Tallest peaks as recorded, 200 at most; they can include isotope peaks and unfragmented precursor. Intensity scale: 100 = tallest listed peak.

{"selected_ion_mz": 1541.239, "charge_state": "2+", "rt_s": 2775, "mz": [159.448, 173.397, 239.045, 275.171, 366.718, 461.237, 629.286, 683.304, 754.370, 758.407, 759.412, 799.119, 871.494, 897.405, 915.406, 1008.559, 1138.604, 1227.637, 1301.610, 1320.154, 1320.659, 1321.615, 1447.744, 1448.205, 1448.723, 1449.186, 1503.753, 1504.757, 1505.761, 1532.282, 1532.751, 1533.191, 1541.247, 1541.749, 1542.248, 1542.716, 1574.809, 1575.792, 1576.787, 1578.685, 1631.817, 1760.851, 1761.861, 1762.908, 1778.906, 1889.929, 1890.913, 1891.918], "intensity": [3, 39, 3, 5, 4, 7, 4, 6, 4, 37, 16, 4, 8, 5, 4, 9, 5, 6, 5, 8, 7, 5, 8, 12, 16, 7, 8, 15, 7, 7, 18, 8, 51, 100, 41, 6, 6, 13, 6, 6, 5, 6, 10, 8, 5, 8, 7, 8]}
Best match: AN(+0.98)GSIANASGALYEWAGGYAFHLPTVADAGK as its M+1 isotope
Conf.: very low
Lower-ranked matches: ANGSIAN(+0.98)ASGALYEWAGGYAFHLPTVADAGK as its M+1 isotope (very low)
Observed mass: 3080.463 Da (M+1 peak)
Explained peaks (top candidate): 275.171 -> y3 | 461.237 -> y5 | 629.286 -> b7 | 683.304 -> b8-17 | 758.407 -> y8 | 759.412 -> y8 13C | 871.494 -> y9 | 897.405 -> b11-18 | 915.406 -> b11 | 1008.559 -> y10 | 1138.604 -> y11-17 | 1301.610 -> b26-18^2+ | 1503.753 -> y15 | 1504.757 -> y15 13C | 1505.761 -> y15 13C2 | 1574.809 -> y16 | 1760.851 -> y17 | 1761.861 -> y17 13C | 1889.929 -> y18

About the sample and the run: Biological source: Ferrimicrobium acidiphilum DSM 19497. Recorded for this sample: run type: fraction series; strain: DSM 19497; material: cells; fraction: basic reverse phase fraction 03. Digestion: trypsin. Acquisition: HCD on Orbitrap Fusion.